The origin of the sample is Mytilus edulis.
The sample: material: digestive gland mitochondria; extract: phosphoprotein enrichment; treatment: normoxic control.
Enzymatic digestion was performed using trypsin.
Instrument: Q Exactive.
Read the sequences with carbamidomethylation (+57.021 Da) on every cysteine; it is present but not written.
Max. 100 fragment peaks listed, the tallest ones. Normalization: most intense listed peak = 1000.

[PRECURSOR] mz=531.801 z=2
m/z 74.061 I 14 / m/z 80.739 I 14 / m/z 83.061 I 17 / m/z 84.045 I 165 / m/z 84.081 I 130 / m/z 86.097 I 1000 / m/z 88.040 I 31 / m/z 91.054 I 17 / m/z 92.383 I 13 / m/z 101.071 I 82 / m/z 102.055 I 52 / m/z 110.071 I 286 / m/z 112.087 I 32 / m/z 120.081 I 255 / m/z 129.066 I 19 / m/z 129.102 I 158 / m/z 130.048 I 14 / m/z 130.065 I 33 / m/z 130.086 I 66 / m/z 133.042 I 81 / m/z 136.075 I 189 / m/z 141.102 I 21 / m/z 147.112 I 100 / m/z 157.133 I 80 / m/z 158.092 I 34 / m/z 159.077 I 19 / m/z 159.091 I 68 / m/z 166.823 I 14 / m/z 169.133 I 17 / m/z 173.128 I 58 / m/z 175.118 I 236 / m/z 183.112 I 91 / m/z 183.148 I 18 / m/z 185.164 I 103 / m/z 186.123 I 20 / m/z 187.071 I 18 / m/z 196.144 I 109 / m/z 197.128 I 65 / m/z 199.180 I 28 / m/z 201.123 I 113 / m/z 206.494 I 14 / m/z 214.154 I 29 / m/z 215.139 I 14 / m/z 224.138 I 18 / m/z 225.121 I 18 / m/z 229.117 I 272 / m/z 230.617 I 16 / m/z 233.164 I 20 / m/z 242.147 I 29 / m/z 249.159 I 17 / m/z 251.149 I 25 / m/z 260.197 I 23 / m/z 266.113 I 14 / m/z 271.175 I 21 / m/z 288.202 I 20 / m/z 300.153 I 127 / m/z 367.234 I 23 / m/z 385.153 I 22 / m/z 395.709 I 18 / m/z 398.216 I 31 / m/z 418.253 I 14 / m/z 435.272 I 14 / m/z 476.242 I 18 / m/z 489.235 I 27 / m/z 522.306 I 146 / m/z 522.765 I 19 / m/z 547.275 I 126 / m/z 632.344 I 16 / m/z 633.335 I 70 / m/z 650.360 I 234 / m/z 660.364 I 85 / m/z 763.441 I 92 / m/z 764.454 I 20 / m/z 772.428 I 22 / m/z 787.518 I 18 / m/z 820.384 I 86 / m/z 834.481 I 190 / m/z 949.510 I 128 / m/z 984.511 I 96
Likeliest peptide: LDALQSFIR
Est. probability: 99%
Lower-ranked matches: none
PTMs: none; Calculated monoisotopic mass: 1061.5869 Da; Share of listed intensity explained: 56%; Cleavages seen: 8 of 8; Observed mass: 1061.587 Da
Annotated peaks: 84.045 immonium Q-NH3, 86.097 immonium L/I, 88.040 immonium D, 101.071 immonium Q, 112.087 immonium R-NH3, 120.081 immonium F, 158.092 y1-NH3, 159.077 internal-DA-CO, 175.118 y1, 187.071 internal-DA, 201.123 a2, 214.154 internal-LQ-CO, 229.117 b2, 242.147 internal-LQ, 271.175 y2-NH3, 288.202 y2, 300.153 b3, 435.272 y3, 522.306 y4, 632.344 y5-H2O, 633.335 y5-NH3, 650.360 y5, 763.441 y6, 834.481 y7, 949.510 y8